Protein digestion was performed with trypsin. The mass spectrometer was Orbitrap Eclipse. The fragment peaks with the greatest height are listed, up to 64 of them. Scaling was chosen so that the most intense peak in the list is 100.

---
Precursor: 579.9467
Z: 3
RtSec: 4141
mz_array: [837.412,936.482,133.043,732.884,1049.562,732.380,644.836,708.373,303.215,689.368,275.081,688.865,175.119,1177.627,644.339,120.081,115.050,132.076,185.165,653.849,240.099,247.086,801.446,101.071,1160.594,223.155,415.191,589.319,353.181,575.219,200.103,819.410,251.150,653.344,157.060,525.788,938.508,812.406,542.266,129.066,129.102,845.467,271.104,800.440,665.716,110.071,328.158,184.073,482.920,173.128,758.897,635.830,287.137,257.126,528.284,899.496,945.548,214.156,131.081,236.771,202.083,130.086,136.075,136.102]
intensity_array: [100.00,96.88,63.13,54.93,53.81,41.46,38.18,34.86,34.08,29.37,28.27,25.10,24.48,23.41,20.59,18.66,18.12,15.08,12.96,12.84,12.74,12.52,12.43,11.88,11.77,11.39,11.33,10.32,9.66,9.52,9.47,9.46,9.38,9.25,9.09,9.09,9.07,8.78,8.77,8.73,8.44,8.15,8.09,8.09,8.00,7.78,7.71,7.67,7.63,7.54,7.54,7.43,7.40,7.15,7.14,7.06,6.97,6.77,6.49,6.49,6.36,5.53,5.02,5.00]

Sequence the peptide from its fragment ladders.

The precursor at m/z 579.9467 with charge 3+ has a neutral mass of 1736.818 Da.

y series, C-terminal residue first, counted from water plus a proton (19.018):
y1 175.119: +156.101 = R
y2 303.215: +128.096 = K
y 708.373: +405.158 = residues left unassigned
y 837.412: +129.039 = E
y 936.482: +99.070 = V
y 1049.562: +113.080 = L/I
y 1177.627: +128.065 = Q
MH+ minus the last y ion: 560.20 = residues left unassigned

Beginning at a proton (1.007), read the b ions from the N-terminus:
b 115.050: +114.043 = perhaps N, or G + G
b 275.081: +160.031 = C(+57.02)

The complement of y 1177.627 lies 286.12 from b 275.081: residues left unassigned

Reading, N- to C-terminus: [114.043]C[Carbamidomethyl][286.12]QLVE[405.158]KR (unresolved stretches are given as masses). I and L are not distinguished.

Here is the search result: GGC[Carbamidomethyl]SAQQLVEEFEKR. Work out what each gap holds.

114.043 = GG (calculated 114.043)
286.12 = SAQ (calculated 286.128)
405.158 = EFE (calculated 405.154)
Whole peptide: calculated 1736.815 Da, measured 1736.818.

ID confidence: 99%
Peak labels:
175.119,y1+ +R
303.215,y2+ +K
708.373,y5+ +EFE
837.412,y6+ +E
936.482,y7+ +V
1049.562,y8+ +L
1177.627,y9+ +Q
589.319,y9++
653.344,y10++ +Q
688.865,y11++ +A
732.380,y12++ +S
115.050,b2+ +GG
275.081,b3+ +C[Carbamidomethyl]
819.410,y6-H2O+
1160.594,y9-NH3+
644.339,y10-H2O++
644.836,y10-NH3++
247.086,a3+
200.103,int. AQ
257.126,int. QQ
287.137,int. SAQ
101.071,imm. Q
120.081,imm. F
133.043,imm. C(cam)
653.849,y10++ iso1
689.368,y11++ iso1
732.884,y12++ iso1